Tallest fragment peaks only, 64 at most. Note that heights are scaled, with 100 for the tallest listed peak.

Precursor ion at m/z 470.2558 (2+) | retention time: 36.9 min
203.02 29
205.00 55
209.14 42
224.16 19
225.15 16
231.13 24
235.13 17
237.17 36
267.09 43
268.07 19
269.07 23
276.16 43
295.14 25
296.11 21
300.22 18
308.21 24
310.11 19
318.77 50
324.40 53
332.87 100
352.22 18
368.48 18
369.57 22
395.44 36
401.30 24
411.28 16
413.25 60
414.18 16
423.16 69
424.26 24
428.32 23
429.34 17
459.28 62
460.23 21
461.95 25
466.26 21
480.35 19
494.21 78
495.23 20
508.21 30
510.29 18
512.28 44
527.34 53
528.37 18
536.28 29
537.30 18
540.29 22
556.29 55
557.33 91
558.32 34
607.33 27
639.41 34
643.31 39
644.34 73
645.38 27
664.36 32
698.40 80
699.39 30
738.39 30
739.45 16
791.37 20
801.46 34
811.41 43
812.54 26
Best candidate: KIADVHAW [99%]
Modifications: none
Molecular formula: C44H66N12O11
Measured neutral mass: 938.497 Da
Cleavage: one end was not made by the enzyme
Peak assignments: 205.00: y1, 224.16: b2-H2O, 276.16: y2, 295.14: b3-H2O, 411.28: b4-NH3, 413.25: y3, 414.18: y3 iso1, 428.32: b4, 510.29: b5-NH3, 512.28: y4, 527.34: b5, 528.37: b5 iso1, 664.36: b6, 698.40: y6, 699.39: y6 iso1, 811.41: y7, 812.54: y7 iso1

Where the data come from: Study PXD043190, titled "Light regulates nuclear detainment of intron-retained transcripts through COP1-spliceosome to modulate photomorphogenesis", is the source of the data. Derived from Arabidopsis thaliana. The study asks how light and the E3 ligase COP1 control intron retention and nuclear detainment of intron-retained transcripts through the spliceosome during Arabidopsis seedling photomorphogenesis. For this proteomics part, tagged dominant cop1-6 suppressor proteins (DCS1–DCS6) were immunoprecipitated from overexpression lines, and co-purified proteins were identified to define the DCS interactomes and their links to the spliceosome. Recorded for this sample: genotype: DCS6 overexpression (YFP tag); treatment: immunoprecipitation bait DCS6 (YFP tag). Digested with trypsin. Data were collected with HCD fragmentation on Orbitrap Fusion. Fragments were measured at unit resolution, so match them within 0.5 m/z.